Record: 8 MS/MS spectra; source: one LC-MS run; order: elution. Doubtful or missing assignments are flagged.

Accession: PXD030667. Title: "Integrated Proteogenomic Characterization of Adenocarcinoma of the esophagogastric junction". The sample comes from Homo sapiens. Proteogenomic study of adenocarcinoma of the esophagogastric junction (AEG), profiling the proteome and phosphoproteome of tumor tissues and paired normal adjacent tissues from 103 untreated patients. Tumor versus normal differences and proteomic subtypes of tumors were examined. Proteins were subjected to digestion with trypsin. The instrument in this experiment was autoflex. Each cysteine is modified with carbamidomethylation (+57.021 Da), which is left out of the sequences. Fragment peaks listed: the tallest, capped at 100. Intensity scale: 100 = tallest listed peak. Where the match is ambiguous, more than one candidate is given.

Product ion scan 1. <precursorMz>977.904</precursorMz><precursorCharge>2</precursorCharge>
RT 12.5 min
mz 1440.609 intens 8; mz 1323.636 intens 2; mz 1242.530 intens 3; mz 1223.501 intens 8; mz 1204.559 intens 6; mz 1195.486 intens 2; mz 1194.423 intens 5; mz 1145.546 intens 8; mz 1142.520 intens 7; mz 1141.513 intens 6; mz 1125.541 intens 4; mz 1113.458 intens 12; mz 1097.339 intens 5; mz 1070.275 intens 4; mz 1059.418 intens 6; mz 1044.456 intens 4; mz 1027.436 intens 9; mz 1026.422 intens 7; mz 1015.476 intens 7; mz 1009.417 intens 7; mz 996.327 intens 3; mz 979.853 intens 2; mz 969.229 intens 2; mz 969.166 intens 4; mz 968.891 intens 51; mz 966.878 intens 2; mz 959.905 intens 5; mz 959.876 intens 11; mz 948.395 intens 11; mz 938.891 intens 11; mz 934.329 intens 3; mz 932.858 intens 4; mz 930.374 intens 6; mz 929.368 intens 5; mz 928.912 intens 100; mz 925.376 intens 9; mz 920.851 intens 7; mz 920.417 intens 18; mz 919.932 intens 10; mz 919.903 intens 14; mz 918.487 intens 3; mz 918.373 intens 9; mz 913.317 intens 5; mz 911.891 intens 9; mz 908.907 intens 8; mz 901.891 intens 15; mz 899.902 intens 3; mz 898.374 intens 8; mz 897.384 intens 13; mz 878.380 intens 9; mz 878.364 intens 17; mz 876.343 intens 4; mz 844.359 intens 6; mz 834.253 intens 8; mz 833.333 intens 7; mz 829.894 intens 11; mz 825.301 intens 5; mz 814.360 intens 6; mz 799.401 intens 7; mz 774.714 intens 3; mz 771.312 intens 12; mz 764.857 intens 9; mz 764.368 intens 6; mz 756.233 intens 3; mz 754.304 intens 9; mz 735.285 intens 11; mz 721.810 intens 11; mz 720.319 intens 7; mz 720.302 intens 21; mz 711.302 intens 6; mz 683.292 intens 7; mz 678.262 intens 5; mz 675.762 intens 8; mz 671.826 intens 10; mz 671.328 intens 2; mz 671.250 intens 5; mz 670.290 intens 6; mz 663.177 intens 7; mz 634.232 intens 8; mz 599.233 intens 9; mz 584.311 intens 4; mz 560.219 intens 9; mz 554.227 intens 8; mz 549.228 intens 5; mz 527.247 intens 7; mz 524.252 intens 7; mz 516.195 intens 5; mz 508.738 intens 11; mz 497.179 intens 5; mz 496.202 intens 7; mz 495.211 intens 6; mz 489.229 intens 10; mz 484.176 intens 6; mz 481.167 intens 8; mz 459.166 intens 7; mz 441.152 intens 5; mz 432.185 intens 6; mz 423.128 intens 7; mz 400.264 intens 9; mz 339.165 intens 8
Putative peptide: EAEEGPTGASESQDS[+79.9663]PRK
Confidence: 98%
Molecular formula: C74H120N23O37P
Measured neutral mass: 1953.793 Da
Matched peaks: [(928.91, "precursor-H3PO4^2"), (968.89, "precursor-H2O^2"), (897.38, "y7"), (1113.46, "y9"), (771.31, "b8"), (400.26, "y3"), (1223.50, "y11-H2O"), (1026.42, "y8"), (799.40, "y7-H3PO4"), (720.32, "y13^2"), (459.17, "b4"), (1009.42, "y8-NH3"), (1015.48, "y9-H3PO4"), (711.30, "y13-H2O^2"), (764.37, "y15-H3PO4^2"), (516.20, "b5"), (929.37, "b10"), (584.31, "y5-H3PO4"), (671.33, "y13-H3PO4^2")]

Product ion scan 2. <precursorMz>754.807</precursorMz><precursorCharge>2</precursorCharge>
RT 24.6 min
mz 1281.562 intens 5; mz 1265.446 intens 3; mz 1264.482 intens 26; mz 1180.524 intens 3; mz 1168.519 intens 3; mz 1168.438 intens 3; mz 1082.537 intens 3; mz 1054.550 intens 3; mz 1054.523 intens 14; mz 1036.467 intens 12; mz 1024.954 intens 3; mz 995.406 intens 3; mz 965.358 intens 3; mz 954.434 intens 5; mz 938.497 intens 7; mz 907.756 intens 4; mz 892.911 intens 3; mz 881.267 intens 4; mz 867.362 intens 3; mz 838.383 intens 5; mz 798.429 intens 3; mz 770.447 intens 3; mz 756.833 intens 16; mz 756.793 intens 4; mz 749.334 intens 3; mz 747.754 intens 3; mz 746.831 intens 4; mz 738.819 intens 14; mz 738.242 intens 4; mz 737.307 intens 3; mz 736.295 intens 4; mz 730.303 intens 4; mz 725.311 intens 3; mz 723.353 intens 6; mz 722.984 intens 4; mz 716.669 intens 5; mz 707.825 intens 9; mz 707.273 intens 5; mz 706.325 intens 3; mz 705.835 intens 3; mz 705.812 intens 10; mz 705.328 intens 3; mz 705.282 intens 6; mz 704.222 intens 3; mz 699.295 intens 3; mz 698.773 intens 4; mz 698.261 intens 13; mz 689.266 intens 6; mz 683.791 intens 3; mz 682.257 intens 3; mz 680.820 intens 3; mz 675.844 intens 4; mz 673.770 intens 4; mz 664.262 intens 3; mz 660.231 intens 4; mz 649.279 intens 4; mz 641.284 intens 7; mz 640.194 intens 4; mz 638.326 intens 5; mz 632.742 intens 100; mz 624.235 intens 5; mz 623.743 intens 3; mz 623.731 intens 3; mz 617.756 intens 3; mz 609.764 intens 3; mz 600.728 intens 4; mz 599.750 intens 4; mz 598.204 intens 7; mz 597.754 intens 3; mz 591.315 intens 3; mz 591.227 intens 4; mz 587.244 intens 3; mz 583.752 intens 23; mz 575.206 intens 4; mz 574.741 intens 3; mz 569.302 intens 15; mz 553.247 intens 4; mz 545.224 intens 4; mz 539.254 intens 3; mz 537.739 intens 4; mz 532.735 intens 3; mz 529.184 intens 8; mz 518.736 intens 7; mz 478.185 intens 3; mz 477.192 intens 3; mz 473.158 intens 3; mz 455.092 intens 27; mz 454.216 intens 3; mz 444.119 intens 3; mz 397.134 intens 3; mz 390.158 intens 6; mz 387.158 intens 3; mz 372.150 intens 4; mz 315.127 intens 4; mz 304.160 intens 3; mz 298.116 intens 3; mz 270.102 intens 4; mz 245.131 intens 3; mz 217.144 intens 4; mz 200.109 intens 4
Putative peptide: IMPDSNDS[+79.9663]PPAER
Confidence: 99%
Molecular formula: C58H94N17O26PS
Measured neutral mass: 1507.599 Da
Matched peaks: [(632.74, "y11^2"), (1264.48, "y11"), (583.75, "y11-H3PO4^2"), (569.30, "y5"), (698.26, "y12^2"), (705.81, "precursor-H3PO4^2"), (529.18, "int(PDSND)"), (689.27, "y12-H2O^2"), (638.33, "y6-H3PO4"), (954.43, "y9-H3PO4"), (624.24, "y11-NH3^2"), (736.30, "y6"), (649.28, "y12-H3PO4^2"), (575.21, "y10-H2O^2"), (245.13, "b2"), (623.74, "y11-H2O^2"), (965.36, "y8"), (304.16, "y2")]

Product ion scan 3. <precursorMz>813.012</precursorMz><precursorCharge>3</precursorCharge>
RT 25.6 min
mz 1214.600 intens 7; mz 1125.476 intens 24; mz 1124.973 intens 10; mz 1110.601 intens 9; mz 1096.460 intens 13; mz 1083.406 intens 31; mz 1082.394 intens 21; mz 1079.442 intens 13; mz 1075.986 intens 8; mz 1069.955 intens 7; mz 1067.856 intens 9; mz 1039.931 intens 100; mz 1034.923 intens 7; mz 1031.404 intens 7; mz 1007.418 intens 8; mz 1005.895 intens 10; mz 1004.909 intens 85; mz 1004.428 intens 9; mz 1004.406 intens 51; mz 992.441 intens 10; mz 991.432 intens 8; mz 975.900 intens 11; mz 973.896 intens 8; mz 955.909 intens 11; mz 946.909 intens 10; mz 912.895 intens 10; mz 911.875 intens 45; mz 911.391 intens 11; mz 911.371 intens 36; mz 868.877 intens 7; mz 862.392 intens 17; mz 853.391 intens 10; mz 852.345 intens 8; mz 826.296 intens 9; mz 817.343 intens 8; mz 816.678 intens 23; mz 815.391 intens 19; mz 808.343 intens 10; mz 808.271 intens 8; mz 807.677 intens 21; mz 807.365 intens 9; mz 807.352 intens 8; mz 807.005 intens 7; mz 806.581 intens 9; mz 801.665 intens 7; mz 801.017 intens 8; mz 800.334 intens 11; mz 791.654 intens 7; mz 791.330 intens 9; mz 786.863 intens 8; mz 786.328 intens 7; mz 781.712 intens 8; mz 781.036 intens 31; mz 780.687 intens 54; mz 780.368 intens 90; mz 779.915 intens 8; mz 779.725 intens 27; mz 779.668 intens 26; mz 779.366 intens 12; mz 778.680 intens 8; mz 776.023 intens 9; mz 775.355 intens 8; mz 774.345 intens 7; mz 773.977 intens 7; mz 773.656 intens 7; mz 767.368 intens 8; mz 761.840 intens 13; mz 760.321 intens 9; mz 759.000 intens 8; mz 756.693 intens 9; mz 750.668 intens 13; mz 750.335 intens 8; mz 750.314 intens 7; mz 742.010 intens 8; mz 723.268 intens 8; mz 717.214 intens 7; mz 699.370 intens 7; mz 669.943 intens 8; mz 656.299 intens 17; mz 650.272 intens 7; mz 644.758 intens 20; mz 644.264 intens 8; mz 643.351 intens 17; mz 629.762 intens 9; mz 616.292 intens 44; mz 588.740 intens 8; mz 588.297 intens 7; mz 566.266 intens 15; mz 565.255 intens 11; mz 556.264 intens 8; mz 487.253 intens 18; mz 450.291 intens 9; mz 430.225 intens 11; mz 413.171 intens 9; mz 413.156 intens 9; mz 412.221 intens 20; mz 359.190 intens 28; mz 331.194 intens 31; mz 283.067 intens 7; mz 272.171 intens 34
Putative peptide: TSGLAGEPEGELS[+79.9663]KEDHENTEK
Confidence: 90%
Molecular formula: C96H154N27O45P
Measured neutral mass: 2436.014 Da
Matched peaks: [(1039.93, "y18^2"), (1004.91, "y17^2 iso1"), (1004.41, "y17^2"), (911.88, "y15^2 iso1"), (616.29, "b7"), (911.37, "y15^2"), (331.19, "a4"), (359.19, "b4"), (1125.48, "y20^2 iso1"), (412.22, "b5-H2O"), (487.25, "b6"), (862.39, "y15-H3PO4^2"), (656.30, "y11-H3PO4^2"), (1096.46, "y19^2"), (975.90, "y16^2"), (430.23, "b5"), (565.26, "y9^2"), (1124.97, "y20^2"), (973.90, "b18^2"), (1075.99, "y20-H3PO4^2"), (588.30, "a7"), (750.31, "y20^3"), (807.01, "precursor-H2O^3"), (1031.40, "y18-NH3^2")]

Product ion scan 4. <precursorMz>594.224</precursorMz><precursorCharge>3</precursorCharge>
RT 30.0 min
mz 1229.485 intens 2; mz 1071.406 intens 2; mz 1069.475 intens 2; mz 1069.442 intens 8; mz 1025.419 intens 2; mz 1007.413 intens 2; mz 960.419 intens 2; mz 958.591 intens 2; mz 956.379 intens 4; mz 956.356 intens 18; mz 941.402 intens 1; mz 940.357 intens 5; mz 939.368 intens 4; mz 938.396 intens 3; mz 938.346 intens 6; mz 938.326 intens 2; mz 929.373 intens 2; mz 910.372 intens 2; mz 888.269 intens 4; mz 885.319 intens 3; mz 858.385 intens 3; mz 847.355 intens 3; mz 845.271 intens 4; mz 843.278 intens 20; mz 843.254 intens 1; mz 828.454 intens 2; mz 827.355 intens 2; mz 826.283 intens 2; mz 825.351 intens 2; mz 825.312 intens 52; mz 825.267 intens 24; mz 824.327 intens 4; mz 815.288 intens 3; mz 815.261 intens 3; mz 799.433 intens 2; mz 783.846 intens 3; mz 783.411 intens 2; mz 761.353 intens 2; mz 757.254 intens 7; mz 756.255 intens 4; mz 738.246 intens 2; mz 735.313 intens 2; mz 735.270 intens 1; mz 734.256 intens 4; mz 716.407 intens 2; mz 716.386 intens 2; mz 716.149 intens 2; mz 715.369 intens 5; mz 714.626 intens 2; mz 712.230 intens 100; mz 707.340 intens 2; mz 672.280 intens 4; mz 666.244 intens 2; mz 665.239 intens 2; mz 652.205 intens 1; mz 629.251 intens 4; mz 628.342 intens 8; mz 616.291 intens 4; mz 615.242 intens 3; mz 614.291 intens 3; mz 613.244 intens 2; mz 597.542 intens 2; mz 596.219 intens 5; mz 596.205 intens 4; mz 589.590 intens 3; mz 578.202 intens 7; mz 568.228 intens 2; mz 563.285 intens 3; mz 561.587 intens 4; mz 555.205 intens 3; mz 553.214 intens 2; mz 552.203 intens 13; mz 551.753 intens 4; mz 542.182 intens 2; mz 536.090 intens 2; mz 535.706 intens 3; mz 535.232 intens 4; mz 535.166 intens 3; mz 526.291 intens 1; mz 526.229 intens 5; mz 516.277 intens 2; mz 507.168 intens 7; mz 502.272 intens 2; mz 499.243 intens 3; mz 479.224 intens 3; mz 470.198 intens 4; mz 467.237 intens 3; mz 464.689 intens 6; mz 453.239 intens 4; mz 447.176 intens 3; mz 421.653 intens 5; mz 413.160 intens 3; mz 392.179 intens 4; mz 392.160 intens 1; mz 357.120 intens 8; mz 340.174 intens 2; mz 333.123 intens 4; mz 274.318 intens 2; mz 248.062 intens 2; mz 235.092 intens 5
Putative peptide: RGS[+79.9663]GSACSLLCCCGR
Confidence: 90%
Other candidates: RGSGS[+79.9663]ACSLLCCCGR, 5%
Molecular formula: C62H110N25O26PS4
Measured neutral mass: 1779.650 Da
Matched peaks for the first candidate: [(712.23, "y5"), (825.31, "y6"), (825.27, "b8-H2O"), (843.28, "b8"), (956.36, "b9"), (552.20, "y4"), (1069.44, "b10"), (507.17, "b5-H2O"), (578.20, "b6-H2O"), (938.35, "b9-H2O"), (596.22, "b6"), (526.23, "b10-H2O^2"), (535.23, "b10^2"), (756.26, "b7"), (672.28, "y11^2"), (392.18, "y3"), (938.40, "y7"), (535.17, "y4-NH3"), (615.24, "b11^2"), (413.16, "y6^2"), (858.39, "b9-H3PO4"), (815.29, "a8"), (340.17, "b4-H3PO4"), (1007.41, "y8-H2O"), (738.25, "b7-H2O"), (1025.42, "y8"), (1229.49, "b11")]

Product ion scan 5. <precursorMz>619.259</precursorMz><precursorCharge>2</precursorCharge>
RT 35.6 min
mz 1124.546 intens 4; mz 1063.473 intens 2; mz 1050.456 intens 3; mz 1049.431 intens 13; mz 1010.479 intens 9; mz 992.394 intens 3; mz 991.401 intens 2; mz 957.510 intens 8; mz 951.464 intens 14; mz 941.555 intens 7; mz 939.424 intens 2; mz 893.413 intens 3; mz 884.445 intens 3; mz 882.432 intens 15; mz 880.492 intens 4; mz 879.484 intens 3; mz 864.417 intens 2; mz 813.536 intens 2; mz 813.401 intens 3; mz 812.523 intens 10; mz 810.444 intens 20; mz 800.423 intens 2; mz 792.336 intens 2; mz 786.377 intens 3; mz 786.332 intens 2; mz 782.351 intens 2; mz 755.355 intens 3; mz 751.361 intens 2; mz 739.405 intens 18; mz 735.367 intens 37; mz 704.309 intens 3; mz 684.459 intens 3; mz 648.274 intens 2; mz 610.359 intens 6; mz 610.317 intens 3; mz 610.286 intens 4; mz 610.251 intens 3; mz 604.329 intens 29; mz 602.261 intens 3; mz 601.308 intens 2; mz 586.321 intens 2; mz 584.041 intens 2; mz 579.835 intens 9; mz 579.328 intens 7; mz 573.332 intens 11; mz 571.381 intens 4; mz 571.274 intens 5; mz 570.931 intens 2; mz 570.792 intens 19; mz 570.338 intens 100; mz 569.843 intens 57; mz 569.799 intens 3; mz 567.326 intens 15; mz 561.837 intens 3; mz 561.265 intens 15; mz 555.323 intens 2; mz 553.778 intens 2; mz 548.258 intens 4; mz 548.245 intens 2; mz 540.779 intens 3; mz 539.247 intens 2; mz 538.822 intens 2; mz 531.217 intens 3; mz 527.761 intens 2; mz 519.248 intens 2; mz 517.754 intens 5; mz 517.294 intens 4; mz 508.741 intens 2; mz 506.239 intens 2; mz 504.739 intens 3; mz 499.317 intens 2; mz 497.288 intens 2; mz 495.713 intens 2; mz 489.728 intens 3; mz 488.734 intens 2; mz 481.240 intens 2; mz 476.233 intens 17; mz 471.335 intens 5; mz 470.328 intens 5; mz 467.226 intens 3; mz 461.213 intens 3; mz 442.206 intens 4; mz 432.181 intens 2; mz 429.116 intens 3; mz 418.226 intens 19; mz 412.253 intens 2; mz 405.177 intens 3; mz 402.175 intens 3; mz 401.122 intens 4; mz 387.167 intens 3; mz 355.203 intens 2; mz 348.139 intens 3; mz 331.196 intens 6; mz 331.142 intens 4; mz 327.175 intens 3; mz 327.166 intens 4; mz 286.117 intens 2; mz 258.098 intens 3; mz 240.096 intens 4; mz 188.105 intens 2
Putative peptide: STS[+79.9663]FMSVSPSK
Confidence: 98%
Molecular formula: C49H81N12O21PS
Measured neutral mass: 1236.503 Da
Matched peaks: [(735.37, "y7"), (604.33, "y6"), (418.23, "y4"), (476.23, "y9-H3PO4^2"), (882.43, "y8"), (1049.43, "y9"), (331.20, "y3"), (517.29, "y5"), (405.18, "b4-H3PO4"), (610.25, "precursor-H2O^2"), (864.42, "y8-H2O"), (586.32, "y6-H2O")]

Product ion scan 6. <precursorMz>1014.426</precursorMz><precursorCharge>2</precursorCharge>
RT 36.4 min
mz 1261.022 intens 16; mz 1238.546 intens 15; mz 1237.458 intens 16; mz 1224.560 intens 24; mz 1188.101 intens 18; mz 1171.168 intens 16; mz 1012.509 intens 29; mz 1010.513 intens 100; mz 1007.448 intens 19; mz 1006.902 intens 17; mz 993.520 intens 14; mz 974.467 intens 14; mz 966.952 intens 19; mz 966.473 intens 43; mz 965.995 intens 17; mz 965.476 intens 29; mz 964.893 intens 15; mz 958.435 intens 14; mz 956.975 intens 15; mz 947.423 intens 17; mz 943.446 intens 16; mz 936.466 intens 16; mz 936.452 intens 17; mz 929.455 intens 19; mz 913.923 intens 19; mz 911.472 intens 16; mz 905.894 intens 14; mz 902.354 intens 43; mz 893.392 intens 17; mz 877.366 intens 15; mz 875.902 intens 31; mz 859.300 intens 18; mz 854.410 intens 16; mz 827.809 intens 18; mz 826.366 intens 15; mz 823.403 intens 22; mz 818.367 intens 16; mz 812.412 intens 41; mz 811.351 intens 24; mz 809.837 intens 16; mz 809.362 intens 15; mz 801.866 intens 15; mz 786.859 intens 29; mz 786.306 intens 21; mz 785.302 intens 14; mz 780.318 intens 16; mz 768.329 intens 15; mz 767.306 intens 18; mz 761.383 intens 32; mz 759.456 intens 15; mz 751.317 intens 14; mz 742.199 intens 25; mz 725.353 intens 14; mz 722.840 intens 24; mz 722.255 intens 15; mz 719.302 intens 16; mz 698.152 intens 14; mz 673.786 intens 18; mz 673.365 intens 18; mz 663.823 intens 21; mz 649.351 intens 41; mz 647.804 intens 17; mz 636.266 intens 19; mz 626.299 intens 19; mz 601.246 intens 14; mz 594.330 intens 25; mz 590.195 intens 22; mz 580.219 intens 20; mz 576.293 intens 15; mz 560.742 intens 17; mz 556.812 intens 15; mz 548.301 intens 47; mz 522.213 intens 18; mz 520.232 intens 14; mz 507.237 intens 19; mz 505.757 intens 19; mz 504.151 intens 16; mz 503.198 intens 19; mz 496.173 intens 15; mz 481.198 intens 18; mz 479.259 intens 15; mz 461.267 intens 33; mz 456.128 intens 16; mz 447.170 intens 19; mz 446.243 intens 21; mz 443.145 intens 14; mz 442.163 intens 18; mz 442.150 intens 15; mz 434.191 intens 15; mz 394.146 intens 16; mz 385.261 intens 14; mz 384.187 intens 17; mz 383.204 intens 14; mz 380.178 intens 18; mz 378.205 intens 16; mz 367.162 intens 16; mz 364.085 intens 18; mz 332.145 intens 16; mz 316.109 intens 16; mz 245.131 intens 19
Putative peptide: YLQDDT[+79.9663]SDPTYTSSLGGK
Confidence: 50%
Other candidates: YLQDDTS[+79.9663]DPTYTSSLGGK, 40%
Measured neutral mass: 2026.837 Da
Matched peaks for the first candidate: [(1010.51, "y10"), (548.30, "y6"), (649.35, "y7"), (812.41, "y8"), (461.27, "y5"), (505.76, "y10^2"), (520.23, "b4")]

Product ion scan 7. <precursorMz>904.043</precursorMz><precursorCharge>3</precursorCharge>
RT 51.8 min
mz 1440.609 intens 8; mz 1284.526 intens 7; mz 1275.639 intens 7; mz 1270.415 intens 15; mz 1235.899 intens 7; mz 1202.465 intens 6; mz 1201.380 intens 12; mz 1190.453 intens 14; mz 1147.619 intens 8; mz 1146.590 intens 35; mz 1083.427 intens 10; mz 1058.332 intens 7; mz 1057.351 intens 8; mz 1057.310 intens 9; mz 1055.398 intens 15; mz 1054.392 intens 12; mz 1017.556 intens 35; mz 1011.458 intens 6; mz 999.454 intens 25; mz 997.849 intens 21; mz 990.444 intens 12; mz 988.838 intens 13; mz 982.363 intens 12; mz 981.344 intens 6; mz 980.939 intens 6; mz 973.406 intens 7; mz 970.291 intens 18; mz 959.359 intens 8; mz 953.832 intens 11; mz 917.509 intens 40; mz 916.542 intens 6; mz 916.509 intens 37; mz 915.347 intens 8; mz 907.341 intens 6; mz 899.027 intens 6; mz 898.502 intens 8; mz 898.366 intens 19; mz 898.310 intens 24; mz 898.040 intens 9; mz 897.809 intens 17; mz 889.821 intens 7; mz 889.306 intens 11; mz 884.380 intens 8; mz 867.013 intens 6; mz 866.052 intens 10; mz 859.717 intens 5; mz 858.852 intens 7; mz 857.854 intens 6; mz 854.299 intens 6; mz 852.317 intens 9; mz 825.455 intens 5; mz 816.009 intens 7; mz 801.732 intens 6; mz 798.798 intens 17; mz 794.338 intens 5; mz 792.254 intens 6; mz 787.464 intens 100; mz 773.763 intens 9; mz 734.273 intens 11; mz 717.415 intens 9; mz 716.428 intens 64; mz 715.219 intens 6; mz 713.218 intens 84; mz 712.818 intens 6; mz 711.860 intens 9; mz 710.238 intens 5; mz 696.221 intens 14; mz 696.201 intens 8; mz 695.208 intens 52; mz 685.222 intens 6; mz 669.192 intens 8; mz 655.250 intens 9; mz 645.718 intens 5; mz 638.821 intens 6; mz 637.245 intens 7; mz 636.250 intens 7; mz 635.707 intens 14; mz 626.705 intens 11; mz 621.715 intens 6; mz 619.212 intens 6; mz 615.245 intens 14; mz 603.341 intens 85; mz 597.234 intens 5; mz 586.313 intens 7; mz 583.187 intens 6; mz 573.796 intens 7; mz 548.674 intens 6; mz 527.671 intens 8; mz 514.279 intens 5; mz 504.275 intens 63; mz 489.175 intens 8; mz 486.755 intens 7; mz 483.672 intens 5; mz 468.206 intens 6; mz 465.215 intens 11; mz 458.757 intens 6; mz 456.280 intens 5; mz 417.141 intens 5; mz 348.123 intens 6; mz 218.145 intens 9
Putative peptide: MSES[+79.9663]PTPCSGSSFEETEALVNTAAK
Confidence: 90%
Molecular formula: C108H173N28O47PS2
Measured neutral mass: 2709.107 Da
Matched peaks: [(787.46, "y8"), (603.34, "y6"), (713.22, "b6"), (716.43, "y7"), (504.28, "y5"), (695.21, "b6-H2O"), (917.51, "y9 iso1"), (916.51, "y9"), (1017.56, "y10"), (1146.59, "y11"), (999.45, "y19^2"), (898.37, "precursor-NH3^3"), (970.29, "b8"), (1270.42, "b12-H2O"), (615.25, "b6-H3PO4"), (1190.45, "b12-H3PO4"), (1201.38, "b11"), (990.44, "y19-H2O^2"), (898.04, "precursor-H2O^3"), (711.86, "y13^2"), (1057.35, "b9"), (489.18, "int(PCSGS)"), (959.36, "b9-H3PO4"), (898.50, "y9-H2O"), (1275.64, "y12"), (586.31, "y6-NH3"), (573.80, "y11^2"), (348.12, "b3"), (458.76, "y9^2"), (685.22, "a6"), (792.25, "b7-H2O"), (417.14, "b4-H3PO4")]

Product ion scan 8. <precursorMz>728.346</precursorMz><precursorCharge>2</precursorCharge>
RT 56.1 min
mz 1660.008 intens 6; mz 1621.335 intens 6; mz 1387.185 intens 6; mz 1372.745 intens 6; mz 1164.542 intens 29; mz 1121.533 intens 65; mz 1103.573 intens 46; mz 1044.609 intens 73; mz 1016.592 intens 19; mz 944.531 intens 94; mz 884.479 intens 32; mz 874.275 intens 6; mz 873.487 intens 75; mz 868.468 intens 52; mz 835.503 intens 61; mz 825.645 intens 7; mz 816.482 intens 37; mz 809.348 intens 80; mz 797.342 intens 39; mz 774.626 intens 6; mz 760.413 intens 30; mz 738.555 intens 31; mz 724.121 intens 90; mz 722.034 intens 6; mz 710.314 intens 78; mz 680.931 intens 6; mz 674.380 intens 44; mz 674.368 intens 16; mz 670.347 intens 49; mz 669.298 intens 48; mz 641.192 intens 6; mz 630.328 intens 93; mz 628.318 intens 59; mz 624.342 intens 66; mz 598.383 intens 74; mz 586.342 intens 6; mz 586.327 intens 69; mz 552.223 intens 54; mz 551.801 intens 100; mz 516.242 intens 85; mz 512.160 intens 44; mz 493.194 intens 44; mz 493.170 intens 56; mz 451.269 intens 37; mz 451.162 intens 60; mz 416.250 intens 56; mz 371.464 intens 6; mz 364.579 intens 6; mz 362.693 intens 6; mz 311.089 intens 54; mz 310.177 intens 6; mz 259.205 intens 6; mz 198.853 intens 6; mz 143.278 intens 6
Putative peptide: NS[+79.9663]MVALVENLASK
Confidence: 90%
Molecular formula: C58H103N16O23PS
Measured neutral mass: 1454.677 Da
Matched peaks: [(944.53, "y9"), (873.49, "y8"), (512.16, "b4"), (760.41, "y7")]